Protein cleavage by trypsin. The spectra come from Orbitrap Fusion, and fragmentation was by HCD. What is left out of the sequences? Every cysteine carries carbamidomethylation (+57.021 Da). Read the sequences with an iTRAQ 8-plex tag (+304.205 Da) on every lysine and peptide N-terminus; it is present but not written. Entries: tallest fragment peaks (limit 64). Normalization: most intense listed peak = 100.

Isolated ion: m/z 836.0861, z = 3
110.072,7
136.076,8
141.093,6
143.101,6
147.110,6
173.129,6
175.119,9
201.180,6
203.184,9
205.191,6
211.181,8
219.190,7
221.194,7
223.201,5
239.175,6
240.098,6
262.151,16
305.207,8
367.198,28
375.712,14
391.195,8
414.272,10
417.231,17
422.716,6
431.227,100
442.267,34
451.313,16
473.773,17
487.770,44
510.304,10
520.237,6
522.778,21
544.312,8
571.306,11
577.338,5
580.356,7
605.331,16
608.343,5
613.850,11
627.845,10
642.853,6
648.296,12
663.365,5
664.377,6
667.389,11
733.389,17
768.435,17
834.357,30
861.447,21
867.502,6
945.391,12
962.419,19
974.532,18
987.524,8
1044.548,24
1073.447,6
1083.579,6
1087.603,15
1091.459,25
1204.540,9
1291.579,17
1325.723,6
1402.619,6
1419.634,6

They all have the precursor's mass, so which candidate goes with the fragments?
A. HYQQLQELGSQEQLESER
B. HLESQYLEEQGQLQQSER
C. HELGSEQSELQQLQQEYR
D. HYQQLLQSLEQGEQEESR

D (HYQQLLQSLEQGEQEESR).

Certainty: very strong
What each peak is:
110.072	imm H
136.076	imm Y
175.119	y1+
262.151	y2+
367.198	b3++
391.195	y3+
414.272	a1+
422.716	b4-NH3++
431.227	b4++
442.267	b1+
487.770	b5++
520.237	y4+
544.312	b6++
577.338	a2+
605.331	b2+
608.343	b7++
642.853	b8-H2O++
648.296	y5+
733.389	b3+
834.357	y7+
861.447	b4+
945.391	y8-NH3+
962.419	y8+
974.532	b5+
1073.447	y9-H2O+
1087.603	b6+
1091.459	y9+
1204.540	y10+
1291.579	y11+
1402.619	y12-NH3+
1419.634	y12+